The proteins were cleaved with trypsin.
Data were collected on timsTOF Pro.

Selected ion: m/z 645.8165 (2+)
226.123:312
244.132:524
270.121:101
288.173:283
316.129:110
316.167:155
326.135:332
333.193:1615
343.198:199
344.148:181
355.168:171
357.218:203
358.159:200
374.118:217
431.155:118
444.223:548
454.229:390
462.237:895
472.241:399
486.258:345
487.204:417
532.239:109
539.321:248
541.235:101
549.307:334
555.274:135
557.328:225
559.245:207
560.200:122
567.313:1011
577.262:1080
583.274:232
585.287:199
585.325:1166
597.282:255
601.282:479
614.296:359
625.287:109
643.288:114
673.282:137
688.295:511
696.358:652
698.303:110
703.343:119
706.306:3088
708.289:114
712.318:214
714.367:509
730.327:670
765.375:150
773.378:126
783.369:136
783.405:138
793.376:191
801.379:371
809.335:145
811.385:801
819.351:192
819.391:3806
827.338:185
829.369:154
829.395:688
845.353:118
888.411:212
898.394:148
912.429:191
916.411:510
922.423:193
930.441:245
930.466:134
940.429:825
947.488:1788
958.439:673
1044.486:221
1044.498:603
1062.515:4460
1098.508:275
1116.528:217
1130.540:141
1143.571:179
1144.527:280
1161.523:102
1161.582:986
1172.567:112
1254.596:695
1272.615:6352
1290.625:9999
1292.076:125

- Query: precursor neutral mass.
  The expression (m/z − 1.00728) × 2 evaluates to 1289.618 Da.

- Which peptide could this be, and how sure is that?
  EVDKIEDEWK
Confidence: 99%

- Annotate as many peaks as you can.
  y2 at 333.193; y3 at 462.237; y4 at 577.262; y5 at 706.306; y6 at 819.391; y7 at 947.488; y8 at 1062.515; y9 at 1161.582; b3 at 344.148; b4 at 472.241; b5 at 585.325; b6 at 714.367; b7 at 829.395; b8 at 958.439; b9 at 1144.527; y2-NH3 at 316.167; y3-H2O at 444.223; y5-H2O at 688.295; y6-H2O at 801.379; y7-NH3 at 930.466; y8-H2O at 1044.498; y9-H2O at 1143.571; b3-H2O at 326.135; b4-H2O at 454.229; b5-H2O at 567.313; b6-H2O at 696.358; b7-H2O at 811.385; b8-H2O at 940.429; a5 at 557.328; a8 at 930.441; a9 at 1116.528; prec at 1290.625; int(DK) at 244.132; int(EW) at 316.129; int(VDK) at 343.198; int(IED) at 358.159; int(EDE) at 374.118; int(DEW) at 431.155; int(DKIE) at 486.258; int(IEDE) at 487.204; int(EDEW) at 560.200

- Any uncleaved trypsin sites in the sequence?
  It contains 1, located after K4.

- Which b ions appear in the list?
  b3, b4, b5, b6, b7, b8 and b9.

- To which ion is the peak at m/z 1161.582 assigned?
  At m/z 1161.582 the ion is y9, which denotes the last 9 residues (VDKIEDEWK), charge 1+.